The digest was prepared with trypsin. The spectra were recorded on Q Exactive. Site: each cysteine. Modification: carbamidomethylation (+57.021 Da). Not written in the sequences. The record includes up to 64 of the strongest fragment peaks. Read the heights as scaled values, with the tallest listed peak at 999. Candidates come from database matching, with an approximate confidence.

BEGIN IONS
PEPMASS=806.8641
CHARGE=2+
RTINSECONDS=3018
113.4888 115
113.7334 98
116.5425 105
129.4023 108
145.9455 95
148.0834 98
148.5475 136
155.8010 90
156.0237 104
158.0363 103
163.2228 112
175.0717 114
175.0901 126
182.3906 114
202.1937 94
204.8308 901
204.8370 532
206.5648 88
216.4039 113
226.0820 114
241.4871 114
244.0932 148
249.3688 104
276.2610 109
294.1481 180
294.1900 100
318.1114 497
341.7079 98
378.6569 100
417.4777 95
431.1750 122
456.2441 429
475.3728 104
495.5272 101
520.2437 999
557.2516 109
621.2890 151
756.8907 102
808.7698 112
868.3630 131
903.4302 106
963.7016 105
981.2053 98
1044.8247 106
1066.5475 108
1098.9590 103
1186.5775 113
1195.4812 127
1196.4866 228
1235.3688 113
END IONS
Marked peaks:
ion	m/z
b2	175.0717
b3-H2O	244.0932
y2	294.1481
y4-CH4SO	456.2441
y4	520.2437
y5	621.2890
y12-CH4SO	1186.5775
Potential peptides:
#1 SSSTGGGLVDMTPEM[+15.9949]K - highly likely
Modifications: oxidation on M15; Elemental formula: C64H109N17O27S2; Calculated mass: 1611.7120 Da; Precursor mass error: +1.0 ppm; Matched intensity: 25%; Cleavages seen: 4 of 15; Residues whose order the peaks leave open: S3-M11, P13-E14, M15-K16